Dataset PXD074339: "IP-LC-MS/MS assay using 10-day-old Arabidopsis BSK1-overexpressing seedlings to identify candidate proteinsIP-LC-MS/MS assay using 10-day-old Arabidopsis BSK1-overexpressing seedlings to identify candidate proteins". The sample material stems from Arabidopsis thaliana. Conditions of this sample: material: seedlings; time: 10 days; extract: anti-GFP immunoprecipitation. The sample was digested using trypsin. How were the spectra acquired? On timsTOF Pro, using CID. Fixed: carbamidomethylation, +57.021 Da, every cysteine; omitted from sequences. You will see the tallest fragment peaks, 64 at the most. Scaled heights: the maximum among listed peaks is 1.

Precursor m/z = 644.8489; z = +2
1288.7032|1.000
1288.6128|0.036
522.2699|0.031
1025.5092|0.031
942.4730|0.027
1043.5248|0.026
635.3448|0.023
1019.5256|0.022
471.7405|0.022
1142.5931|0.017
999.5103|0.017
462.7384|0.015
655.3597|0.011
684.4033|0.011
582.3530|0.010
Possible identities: {"LRPNSSGTETVK": 0.90}
PTMs: none
Chemical formula: C53H93N17O20
Precursor error: +3.9 ppm
Intensity explained: 91%
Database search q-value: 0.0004
Protein: MA3 DOMAIN-CONTAINING TRANSLATION REGULATORY FACTOR 3 (MRF3, Q8W4Q4)
Protein's organism: Arabidopsis thaliana
Peak assignments:
462.7384 → b9-H2O^2+
471.7405 → b9^2+
522.2699 → b10^2+
655.3597 → b6
942.4730 → b9
1025.5092 → b10-H2O
1043.5248 → b10
1142.5931 → b11
1288.7032 → precursor